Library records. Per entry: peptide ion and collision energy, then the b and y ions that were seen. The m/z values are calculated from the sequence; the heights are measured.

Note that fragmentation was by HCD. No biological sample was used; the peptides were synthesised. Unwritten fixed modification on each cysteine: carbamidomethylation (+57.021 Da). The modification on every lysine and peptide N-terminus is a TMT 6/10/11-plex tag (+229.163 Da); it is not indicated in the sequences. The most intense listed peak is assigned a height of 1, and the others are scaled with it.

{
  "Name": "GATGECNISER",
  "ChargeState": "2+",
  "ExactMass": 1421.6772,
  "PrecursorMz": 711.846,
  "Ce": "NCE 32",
  "mz_array": [1248.573, 1136.500, 1119.530, 1065.463, 1032.498, 964.415, 919.414, 805.371, 778.351, 645.341, 516.298, 504.278, 459.276, 391.194, 358.229, 304.162, 287.192, 175.119],
  "intensity_array": [0.56, 0.21, 0.18, 0.30, 0.48, 0.23, 0.63, 0.20, 0.40, 0.51, 0.09, 0.09, 0.20, 0.11, 0.30, 0.08, 0.19, 1.00],
  "label": ["b(10)", "y(10)", "b(9)", "y(9)", "b(8)", "y(8)", "b(7)", "b(6)", "y(6)", "b(5)", "b(4)", "y(4)", "b(3)", "y(3)", "b(2)", "y(2)", "b(1)", "y(1)"]
}

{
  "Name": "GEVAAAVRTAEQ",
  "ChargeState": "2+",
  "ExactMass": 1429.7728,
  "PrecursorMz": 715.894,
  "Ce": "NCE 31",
  "mz_array": [1144.596, 1015.553, 916.485, 845.448, 827.482, 774.410, 728.414, 703.373, 657.377, 642.859, 604.305, 586.340, 578.338, 542.819, 515.303, 492.295, 448.204, 416.234, 347.156, 287.192, 276.119, 147.076],
  "intensity_array": [0.05, 0.15, 0.15, 0.11, 0.13, 0.08, 0.24, 0.05, 0.16, 1.00, 0.03, 0.15, 0.09, 0.07, 0.18, 0.22, 0.03, 0.32, 0.01, 0.09, 0.05, 0.12],
  "label": ["y(11)", "y(10)", "y(9)", "y(8)", "b(7)", "y(7)", "b(6)", "y(6)", "b(5)", "b(11)^2+", "y(5)", "b(4)", "b(10)^2+", "b(9)^2+", "b(3)", "b(8)^2+", "y(4)", "b(2)", "y(3)", "b(1)", "y(2)", "y(1)"]
}

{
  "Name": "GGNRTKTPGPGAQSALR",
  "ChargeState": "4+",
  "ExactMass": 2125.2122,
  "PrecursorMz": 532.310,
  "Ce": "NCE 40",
  "mz_array": [953.516, 920.521, 884.497, 856.464, 799.442, 776.952, 706.415, 702.389, 664.396, 651.374, 645.368, 614.357, 614.017, 613.679, 590.000, 587.359, 574.331, 560.990, 518.304, 494.624, 477.262, 475.617, 446.272, 443.266, 428.735, 400.225, 391.908, 359.240, 358.206, 344.213, 288.203, 175.119],
  "intensity_array": [0.39, 0.04, 0.06, 0.24, 0.29, 0.06, 0.12, 0.35, 0.08, 0.45, 0.18, 0.22, 0.39, 0.49, 0.75, 0.04, 0.25, 0.49, 0.33, 0.24, 0.10, 0.04, 0.37, 0.18, 0.04, 0.25, 0.06, 0.10, 0.10, 0.04, 0.08, 1.00],
  "label": ["y(10)", "y(16)^2+", "b(14)^2+", "y(9)", "y(8)", "b(12)^2+", "y(12)^2+", "y(7)", "b(9)^2+", "b(16)^3+", "y(6)", "b(4)", "y(16)^3+", "b(15)^3+", "b(14)^3+", "b(7)^2+", "y(5)", "b(13)^3+", "b(12)^3+", "b(11)^3+", "y(10)^2+", "b(10)^3+", "y(4)", "b(9)^3+", "y(9)^2+", "y(8)^2+", "b(7)^3+", "y(3)", "b(5)^2+", "b(2)", "y(2)", "y(1)"]
}